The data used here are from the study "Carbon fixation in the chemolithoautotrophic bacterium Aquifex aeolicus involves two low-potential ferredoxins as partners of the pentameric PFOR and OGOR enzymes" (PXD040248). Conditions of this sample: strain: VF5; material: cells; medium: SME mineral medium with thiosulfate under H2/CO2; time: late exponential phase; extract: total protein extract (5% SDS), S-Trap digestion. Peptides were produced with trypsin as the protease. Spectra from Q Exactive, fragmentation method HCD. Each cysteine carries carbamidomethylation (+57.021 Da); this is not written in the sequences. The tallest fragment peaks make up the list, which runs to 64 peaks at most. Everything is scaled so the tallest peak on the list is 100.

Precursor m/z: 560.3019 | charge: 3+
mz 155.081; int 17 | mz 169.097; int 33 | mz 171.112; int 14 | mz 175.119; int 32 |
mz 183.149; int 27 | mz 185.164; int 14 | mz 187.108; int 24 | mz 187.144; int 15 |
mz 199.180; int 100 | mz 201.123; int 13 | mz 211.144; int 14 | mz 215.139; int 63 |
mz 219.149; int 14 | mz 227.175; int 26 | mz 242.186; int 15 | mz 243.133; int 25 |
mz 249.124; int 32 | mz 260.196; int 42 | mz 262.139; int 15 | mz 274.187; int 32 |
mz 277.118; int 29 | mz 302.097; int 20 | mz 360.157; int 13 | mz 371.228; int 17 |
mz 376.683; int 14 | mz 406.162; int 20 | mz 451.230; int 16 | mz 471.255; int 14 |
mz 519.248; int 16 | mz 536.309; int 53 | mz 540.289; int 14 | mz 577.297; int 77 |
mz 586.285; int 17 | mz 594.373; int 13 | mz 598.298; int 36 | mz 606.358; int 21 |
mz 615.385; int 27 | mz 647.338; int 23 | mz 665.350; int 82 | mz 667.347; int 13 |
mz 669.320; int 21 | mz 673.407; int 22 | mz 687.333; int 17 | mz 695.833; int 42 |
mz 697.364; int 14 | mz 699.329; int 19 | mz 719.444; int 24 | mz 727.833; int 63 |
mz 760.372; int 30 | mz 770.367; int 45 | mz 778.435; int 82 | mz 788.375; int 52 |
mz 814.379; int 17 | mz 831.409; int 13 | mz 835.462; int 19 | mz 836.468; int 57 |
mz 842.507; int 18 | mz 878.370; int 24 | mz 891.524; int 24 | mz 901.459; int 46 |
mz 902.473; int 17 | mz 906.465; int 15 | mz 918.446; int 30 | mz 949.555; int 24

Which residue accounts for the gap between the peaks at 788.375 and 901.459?
Gap of 113.084 observed, consistent with residue mass 113.084 for leucine or isoleucine (L/I).

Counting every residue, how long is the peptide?
Its length is 14 residues.

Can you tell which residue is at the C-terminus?
Residue: lysine (K).

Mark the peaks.
260.196 is y(2)+ +LK, 536.309 is y(4)+ +FE, 665.350 is y(5)+ +E, 778.435 is y(6)+ +I, 891.524 is y(7)+ +L, 242.186 is b(2)+ +KI, 471.255 is b(4)+ +ND, 586.285 is b(5)+ +D, 687.333 is b(6)+ +T, 788.375 is b(7)+ +T, 901.459 is b(8)+ +L, 451.230 is b(8)++, 371.228 is y(3)-H2O+, 647.338 is y(5)-H2O+, 669.320 is b(6)-H2O+, 770.367 is b(7)-H2O+, 406.162 is internal-EFE, 519.248 is internal-IEFE

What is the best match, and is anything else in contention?
KINDDTTLIEFELK
Confidence in the match: 0.99

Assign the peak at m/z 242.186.
m/z 242.186 corresponds to b(2)+, i.e. the first 2 residues (KI), charge 1+.

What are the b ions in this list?
b2, b4, b5, b6, b7 and b8.

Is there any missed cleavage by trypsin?
Yes; the enzyme missed 1, after K1.